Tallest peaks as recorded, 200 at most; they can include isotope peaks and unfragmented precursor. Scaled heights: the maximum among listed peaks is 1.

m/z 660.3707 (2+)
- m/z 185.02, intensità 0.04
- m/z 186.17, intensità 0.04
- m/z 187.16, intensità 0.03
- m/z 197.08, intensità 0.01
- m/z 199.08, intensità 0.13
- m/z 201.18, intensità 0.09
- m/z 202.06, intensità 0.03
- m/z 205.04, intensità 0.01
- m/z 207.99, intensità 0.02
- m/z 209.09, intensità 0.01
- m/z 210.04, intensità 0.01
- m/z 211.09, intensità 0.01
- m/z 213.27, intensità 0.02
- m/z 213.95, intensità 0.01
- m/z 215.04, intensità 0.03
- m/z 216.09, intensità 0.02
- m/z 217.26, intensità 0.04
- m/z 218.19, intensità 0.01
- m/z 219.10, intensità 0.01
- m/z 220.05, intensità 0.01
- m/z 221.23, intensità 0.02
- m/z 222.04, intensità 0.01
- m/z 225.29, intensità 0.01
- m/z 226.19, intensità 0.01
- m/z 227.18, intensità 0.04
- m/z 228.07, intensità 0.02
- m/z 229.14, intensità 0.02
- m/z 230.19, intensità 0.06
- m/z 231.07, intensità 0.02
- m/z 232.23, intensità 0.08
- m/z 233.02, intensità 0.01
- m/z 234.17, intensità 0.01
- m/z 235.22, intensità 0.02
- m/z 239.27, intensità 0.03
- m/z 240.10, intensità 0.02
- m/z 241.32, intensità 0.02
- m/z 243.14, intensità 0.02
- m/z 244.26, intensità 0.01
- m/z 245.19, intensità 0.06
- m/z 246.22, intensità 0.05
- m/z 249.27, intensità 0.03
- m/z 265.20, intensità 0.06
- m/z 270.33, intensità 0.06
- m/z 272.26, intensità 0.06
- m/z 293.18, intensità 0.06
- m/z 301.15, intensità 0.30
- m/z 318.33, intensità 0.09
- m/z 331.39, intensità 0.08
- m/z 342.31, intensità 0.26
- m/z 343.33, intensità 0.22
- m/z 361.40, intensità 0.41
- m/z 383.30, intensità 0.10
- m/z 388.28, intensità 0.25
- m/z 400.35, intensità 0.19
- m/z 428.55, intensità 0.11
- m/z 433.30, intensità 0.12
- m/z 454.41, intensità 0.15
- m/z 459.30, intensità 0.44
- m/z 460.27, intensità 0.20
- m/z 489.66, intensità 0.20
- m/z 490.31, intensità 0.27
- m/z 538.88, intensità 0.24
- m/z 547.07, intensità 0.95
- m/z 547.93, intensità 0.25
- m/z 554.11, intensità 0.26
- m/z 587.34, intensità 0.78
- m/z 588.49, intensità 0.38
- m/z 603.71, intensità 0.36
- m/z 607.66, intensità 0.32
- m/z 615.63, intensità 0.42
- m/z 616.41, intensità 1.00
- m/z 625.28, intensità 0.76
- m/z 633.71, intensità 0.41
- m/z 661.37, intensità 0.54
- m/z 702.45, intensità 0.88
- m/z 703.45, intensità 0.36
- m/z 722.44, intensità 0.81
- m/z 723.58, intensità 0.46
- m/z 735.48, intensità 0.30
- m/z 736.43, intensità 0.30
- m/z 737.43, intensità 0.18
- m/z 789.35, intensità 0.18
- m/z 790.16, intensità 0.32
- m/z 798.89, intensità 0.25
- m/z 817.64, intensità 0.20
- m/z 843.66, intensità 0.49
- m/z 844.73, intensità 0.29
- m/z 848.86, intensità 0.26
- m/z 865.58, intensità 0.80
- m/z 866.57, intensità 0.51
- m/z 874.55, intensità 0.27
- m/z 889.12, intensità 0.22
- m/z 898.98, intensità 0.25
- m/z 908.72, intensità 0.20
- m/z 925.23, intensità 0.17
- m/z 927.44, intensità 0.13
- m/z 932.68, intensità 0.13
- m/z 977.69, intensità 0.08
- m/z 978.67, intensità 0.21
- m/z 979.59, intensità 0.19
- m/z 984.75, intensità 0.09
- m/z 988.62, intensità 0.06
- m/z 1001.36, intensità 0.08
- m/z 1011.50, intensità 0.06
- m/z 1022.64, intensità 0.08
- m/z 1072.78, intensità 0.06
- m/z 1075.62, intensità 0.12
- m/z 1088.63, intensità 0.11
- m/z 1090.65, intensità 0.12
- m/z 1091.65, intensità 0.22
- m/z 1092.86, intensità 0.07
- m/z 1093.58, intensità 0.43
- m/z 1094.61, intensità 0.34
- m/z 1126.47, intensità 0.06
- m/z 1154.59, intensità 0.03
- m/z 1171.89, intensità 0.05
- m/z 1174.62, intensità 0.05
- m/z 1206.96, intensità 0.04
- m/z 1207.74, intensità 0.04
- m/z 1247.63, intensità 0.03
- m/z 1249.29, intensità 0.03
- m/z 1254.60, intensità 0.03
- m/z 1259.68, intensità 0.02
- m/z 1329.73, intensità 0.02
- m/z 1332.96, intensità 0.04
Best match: LIDLYDKAGVGR
Confidence: 99%
Mods: none | Calculated mass: 1318.7245 Da | Mass error: +1.8 ppm | Share of listed intensity explained: 30% | Bond coverage: 9 of 11 | Observed mass: 1318.727 Da
What each peak is: a(2) (199.08); b(2) (227.18); y(2) (232.23); b(3) (342.31); y(4) (388.28); y(8)^2 (433.30); y(5) (459.30); y(6) (587.34); y(6) M+1 (588.49); y(11)^2 (603.71); y(7) (702.45); y(7) M+1 (703.45); y(8) (865.58); y(8) M+1 (866.57); b(8) (932.68); y(9) (978.67); y(10)-H2O (1075.62); b(10) (1088.63); y(10) (1093.58); y(10) M+1 (1094.61)

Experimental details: Enzymatic digestion was performed using trypsin. Spectra were acquired on LTQ Orbitrap Velos. Fragment tolerance: 0.5 m/z.